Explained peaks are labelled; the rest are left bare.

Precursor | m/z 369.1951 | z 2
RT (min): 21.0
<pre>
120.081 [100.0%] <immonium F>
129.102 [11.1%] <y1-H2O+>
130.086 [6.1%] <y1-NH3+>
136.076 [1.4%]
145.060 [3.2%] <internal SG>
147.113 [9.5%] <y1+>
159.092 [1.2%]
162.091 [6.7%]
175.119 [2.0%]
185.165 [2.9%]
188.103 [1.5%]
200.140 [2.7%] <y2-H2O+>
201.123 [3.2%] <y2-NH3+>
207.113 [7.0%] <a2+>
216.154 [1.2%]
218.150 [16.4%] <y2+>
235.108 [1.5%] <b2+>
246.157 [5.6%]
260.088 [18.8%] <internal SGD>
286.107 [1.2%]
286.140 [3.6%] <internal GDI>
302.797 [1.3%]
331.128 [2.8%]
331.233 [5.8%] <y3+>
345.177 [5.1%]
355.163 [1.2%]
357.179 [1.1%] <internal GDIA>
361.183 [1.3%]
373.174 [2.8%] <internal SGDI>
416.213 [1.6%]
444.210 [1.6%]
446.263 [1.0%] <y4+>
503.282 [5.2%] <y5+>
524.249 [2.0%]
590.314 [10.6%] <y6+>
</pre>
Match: FSGDIAK
Estimated confidence: 99%
Also possible: nothing close
PTMs: none
Monoisotopic mass: 736.3756 Da
Mass error: +0.1 ppm
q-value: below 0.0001
Source protein: Inosine-5'-monophosphate dehydrogenase (guaB, B4EY60)
Species: Proteus mirabilis
Order not fixed by the main ion series: none

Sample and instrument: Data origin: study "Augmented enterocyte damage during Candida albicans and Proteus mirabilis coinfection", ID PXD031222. Species listed for the study: Candida albicans and Proteus mirabilis HI4320. Proteolysis: trypsin. The measurements were made on Q Exactive HF.